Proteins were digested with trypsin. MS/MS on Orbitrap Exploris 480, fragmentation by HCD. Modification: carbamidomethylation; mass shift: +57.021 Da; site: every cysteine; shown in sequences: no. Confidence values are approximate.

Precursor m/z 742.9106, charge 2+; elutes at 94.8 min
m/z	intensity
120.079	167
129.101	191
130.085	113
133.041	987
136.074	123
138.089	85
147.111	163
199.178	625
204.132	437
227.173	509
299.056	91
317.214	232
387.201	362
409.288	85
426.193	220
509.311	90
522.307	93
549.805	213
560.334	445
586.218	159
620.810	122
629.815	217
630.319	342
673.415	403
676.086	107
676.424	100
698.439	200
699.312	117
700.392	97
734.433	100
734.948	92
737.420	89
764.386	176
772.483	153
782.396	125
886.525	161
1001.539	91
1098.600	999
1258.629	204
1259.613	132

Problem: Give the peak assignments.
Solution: 147.111 (y1 +K), 204.132 (y2 +G), 317.214 (y3 +I), 560.334 (y6 +GSV), 673.415 (y7 +I), 772.483 (y8 +V), 886.525 (y9 +N), 1098.600 (y11 +PD), 549.805 (y11^2), 1258.629 (y12 +C), 629.815 (y12^2), 227.173 (b2 +IL), 387.201 (b3 +C), 129.101 (y1-18), 130.085 (y1-17), 620.810 (y12-18^2), 199.178 (a2), 426.193 (int. PDNV), 133.041 (C(cam) immonium)

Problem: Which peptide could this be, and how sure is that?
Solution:
  ILCPDNVIGSVIGK 99%